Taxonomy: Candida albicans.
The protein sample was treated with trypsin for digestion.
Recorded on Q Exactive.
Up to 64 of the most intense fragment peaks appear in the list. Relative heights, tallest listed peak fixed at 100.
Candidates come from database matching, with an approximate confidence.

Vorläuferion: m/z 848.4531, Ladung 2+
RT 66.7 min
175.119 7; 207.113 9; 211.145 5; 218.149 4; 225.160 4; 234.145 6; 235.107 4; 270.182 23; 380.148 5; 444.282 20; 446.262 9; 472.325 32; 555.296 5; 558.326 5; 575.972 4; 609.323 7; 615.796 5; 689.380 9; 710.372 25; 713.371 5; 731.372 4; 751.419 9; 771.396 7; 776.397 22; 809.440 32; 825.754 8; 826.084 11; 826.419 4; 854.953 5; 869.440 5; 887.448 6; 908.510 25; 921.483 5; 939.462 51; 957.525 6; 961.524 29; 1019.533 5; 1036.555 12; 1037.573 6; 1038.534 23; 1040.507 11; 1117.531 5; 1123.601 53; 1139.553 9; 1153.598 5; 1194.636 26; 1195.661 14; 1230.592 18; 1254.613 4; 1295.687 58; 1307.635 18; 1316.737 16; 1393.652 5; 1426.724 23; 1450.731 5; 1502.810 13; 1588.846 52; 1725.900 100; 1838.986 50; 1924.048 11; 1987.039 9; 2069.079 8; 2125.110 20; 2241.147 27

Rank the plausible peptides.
{"GVLMTASQVVTYDIAK": 0.99}

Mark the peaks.
218.149 → y2
270.182 → b3
380.148 → int. TYD
446.262 → y4
555.296 → b6-H2O
609.323 → y5
710.372 → y6
809.440 → y7
908.510 → y8
1019.533 → y9-NH3
1123.601 → y10
1194.636 → y11
1295.687 → y12
1426.724 → y13
Likely interfering peptide: VVKEQESSVEDYLVYSMNPISK (3+), giving y2 234.145, y4 444.282, y5 558.326, y7 776.397, b8 887.448, y8 939.462, y9 1038.534, b11 1230.592, b12 1393.652